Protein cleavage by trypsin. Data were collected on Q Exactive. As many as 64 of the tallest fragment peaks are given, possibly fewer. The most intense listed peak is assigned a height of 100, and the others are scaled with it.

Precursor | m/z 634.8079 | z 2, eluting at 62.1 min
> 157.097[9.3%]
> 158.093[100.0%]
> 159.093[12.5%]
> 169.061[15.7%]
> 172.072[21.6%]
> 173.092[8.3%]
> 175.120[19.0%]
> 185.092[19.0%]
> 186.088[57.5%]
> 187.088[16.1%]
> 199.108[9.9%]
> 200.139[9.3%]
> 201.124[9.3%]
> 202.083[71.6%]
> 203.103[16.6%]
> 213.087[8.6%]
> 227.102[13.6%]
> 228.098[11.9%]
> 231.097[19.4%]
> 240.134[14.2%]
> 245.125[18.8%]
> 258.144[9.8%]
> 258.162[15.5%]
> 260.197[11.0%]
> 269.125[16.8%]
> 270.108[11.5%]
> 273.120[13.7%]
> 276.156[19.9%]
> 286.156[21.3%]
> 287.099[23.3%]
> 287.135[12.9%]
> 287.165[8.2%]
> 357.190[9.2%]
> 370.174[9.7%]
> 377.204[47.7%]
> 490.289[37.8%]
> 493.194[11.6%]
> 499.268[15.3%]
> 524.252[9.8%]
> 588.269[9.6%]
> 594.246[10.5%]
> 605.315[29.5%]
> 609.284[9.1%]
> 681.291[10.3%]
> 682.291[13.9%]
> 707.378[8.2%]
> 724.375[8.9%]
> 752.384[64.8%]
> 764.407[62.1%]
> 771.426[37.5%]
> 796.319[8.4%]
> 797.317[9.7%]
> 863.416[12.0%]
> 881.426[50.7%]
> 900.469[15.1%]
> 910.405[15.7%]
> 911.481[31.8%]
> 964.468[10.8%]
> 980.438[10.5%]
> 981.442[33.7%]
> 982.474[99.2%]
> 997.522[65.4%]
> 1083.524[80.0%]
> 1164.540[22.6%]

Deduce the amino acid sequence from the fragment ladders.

Precursor: m/z 634.8079; charge: 2+; neutral mass: 1267.601 Da.

y series from the C-terminal end, starting value H2O + H+ (19.018):
y2 276.156: +257.138 = a gap consistent with E + K, or R + T
y3 377.204: +101.048 = T
y4 490.289: +113.085 = L/I
y5 605.315: +115.026 = D
y6 752.384: +147.069 = F
y7 881.426: +129.042 = E
y8 982.474: +101.048 = T
y9 1083.524: +101.050 = T
Remainder from the last y ion to MH+: 185.08 = a gap consistent with A + N, or G + Q

b series, N-terminal residue first, counted from a proton (1.007):
b2 186.088: +185.081 = a gap consistent with A + N, or G + Q
b3 287.135: +101.047 = T

These singly charged ions give only part of the sequence: [185.081 Da]TTEFDLT[257.138 Da]. Leu and Ile weigh the same, so both are written L.

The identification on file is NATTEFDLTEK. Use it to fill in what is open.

- NA: calculated 185.080, observed 185.081
- EK: calculated 257.138, observed 257.138
The whole peptide comes to 1267.593 Da, against 1267.601 measured.

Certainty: near certain
Fragment ions: 158.093 (a2), 169.061 (b2-NH3), 173.092 (AT internal), 185.092 (TT-H2O internal), 186.088 (b2), 203.103 (TT internal), 213.087 (TE-H2O internal), 231.097 (TE internal), 258.144 (y2-H2O), 269.125 (b3-H2O), 270.108 (b3-NH3), 276.156 (y2), 287.135 (b3), 370.174 (b4-H2O), 377.204 (y3), 490.289 (y4), 493.194 (TEFD internal), 605.315 (y5), 752.384 (y6), 863.416 (y7-H2O), 881.426 (y7), 964.468 (y8-H2O), 982.474 (y8), 1083.524 (y9)